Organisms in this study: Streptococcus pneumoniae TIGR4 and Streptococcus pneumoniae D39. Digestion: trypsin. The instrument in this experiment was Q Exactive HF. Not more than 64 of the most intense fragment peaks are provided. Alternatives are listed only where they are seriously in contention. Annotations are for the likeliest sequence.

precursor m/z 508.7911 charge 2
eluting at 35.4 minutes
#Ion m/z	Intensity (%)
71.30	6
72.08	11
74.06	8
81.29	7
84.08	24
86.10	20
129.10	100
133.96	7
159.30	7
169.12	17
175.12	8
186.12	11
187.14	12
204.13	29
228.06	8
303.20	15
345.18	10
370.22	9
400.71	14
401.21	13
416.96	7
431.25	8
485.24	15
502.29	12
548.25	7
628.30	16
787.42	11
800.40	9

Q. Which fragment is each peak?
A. y2 +GK at 204.13; y3 +V at 303.20; y6 +AGA at 502.29; y9 +DAV at 787.42; b3 +TKD at 345.18; y1-H2O at 129.10; y2-H2O at 186.12; a1 at 74.06; imm. V at 72.08; imm. K-NH3 at 84.08

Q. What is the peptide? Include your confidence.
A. TKDAVAGAVGK
Match confidence: confident